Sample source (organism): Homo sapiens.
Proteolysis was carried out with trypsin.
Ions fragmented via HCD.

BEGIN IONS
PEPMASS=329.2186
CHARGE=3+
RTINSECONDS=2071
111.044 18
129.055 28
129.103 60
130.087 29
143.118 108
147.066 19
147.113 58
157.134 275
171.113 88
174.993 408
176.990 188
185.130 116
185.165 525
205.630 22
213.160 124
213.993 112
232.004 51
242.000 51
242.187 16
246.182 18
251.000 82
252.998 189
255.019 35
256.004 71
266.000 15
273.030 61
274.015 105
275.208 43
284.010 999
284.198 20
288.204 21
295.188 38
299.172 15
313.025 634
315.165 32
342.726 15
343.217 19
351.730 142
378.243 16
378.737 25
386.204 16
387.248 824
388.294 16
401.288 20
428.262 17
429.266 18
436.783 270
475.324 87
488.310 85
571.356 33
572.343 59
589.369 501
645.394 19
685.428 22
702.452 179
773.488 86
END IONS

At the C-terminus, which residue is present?
Lysine, symbol K.

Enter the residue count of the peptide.
Residue count: 9.

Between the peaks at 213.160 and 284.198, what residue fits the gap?
The gap amounts to 71.038; the matching residue is alanine (A) at residue mass 71.037.

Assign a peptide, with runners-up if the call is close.
LVALNSLKK
Confidence: almost certain

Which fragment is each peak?
y1-H2O (129.103); y1-NH3 (130.087); int. VA-CO (143.118); y1 (147.113); int. AL-CO (157.134); int. VA (171.113); int. AL (185.130); a2 (185.165); b2 (213.160); int. LK (242.187); y2 (275.208); b3 (284.198); y5 2+ (295.188); int. ALN (299.172); int. LNS (315.165); y6-H2O 2+ (342.726); y6-NH3 2+ (343.217); y6 2+ (351.730); y7-H2O 2+ (378.243); y7-NH3 2+ (378.737); int. ALNS (386.204); y7 2+ (387.248); y3 (388.294); y8 2+ (436.783); y4 (475.324); y5-H2O (571.356); y5-NH3 (572.343); y5 (589.369); y6-NH3 (685.428); y6 (702.452); y7 (773.488)

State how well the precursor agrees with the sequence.
Calculated m/z: 329.2183; error: +0.8 ppm.

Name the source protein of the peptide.
Volume-regulated anion channel subunit LRRC8E (LRRC8E, Q6NSJ5), residues 572 to 580.

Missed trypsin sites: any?
Yes: after K8 (1 in all).